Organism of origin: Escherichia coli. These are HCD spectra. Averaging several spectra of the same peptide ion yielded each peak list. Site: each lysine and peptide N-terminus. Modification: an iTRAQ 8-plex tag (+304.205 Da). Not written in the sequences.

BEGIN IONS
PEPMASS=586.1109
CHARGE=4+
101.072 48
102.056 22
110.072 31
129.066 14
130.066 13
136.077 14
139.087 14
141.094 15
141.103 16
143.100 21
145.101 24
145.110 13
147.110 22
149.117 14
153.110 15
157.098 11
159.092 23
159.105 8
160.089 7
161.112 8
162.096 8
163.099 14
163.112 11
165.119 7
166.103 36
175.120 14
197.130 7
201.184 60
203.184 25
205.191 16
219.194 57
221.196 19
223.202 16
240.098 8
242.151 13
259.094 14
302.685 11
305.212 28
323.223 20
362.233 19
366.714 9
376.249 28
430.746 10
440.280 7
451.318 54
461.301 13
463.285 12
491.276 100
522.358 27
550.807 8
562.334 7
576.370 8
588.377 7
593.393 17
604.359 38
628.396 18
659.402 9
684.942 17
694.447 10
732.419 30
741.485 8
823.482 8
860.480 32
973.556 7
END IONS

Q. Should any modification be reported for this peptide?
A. No modifications to list.

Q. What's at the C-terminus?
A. It is lysine (K).

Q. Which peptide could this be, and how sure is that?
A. GELQQLIKETAAK [99%]

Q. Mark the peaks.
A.
101.072	immonium Q
102.056	immonium E
305.212	tag ion
362.233	b1
451.318	y1
463.285	a2
491.276	b2
522.358	y2
576.370	a3
593.393	y3
604.359	b3
628.396	y6^2
684.942	y7^2
694.447	y4
732.419	b4
741.485	y8^2
823.482	y5
860.480	b5
973.556	b6

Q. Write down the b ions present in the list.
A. b1, b2, b3, b4, b5 and b6.

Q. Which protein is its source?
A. Glutaredoxin 4 (grxD, P0AC69), residues 94 to 106.